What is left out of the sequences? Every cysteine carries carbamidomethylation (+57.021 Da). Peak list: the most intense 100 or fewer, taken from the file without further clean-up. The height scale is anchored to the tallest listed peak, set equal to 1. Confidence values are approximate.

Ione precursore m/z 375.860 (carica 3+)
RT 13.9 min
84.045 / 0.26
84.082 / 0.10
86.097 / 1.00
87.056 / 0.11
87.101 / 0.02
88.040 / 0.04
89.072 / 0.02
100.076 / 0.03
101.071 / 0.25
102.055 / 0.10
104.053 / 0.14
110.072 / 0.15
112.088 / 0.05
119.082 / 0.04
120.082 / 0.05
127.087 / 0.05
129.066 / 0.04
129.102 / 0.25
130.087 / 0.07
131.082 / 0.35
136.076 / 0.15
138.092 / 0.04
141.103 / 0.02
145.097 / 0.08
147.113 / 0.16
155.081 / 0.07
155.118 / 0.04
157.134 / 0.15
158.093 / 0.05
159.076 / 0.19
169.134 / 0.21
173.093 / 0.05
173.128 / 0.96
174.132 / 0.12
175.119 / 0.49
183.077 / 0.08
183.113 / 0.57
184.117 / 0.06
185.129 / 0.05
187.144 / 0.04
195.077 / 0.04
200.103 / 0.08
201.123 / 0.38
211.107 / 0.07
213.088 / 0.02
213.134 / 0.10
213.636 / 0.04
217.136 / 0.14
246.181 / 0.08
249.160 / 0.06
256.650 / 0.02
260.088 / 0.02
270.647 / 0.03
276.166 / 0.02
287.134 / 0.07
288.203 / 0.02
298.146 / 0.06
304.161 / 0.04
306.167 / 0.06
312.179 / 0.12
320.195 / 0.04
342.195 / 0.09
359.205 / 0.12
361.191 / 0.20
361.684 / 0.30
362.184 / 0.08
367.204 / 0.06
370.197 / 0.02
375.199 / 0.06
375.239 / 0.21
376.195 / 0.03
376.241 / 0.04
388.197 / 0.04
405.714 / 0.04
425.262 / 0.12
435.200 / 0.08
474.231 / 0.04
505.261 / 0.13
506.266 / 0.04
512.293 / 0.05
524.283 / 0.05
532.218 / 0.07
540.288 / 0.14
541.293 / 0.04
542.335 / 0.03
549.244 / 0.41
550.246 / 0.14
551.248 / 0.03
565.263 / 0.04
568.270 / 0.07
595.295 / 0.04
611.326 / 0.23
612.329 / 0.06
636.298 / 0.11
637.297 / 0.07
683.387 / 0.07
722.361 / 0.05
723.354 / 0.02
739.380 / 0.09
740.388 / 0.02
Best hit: EVSAQADLHR
Probability: 99%
Modifications: none; Calculated mass: 1124.5574 Da; Bonds covered: 7 of 9; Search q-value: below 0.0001; Taxon: Myxococcus xanthus; Residues whose order the peaks leave open: E1-S3
Matched peaks: 84.045 is imm E-H2O; 86.097 is imm L/I; 87.101 is imm L/I isotope; 88.040 is imm D; 101.071 is imm Q; 102.055 is a1; 110.072 is imm H; 112.088 is imm R-NH3; 158.093 is y1-NH3; 175.119 is y1; 201.123 is a2; 211.107 is b2-H2O; 213.134 is y3++; 213.636 is y3++ isotope; 270.647 is y4++; 287.134 is int SAQ; 306.167 is y5++; 312.179 is y2; 361.191 is y6-H2O++; 361.684 is y6-NH3++; 362.184 is y6-NH3++ isotope; 370.197 is y6++; 405.714 is y7++; 425.262 is y3; 540.288 is y4; 541.293 is y4 isotope; 568.270 is b6-H2O; 611.326 is y5; 612.329 is y5 isotope; 722.361 is y6-NH3; 739.380 is y6; 740.388 is y6 isotope

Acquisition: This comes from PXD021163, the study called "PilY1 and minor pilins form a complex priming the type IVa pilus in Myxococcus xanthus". The sample under study is from Myxococcus xanthus DK 1622. The protein sample was treated with trypsin for digestion. Acquired on Q Exactive.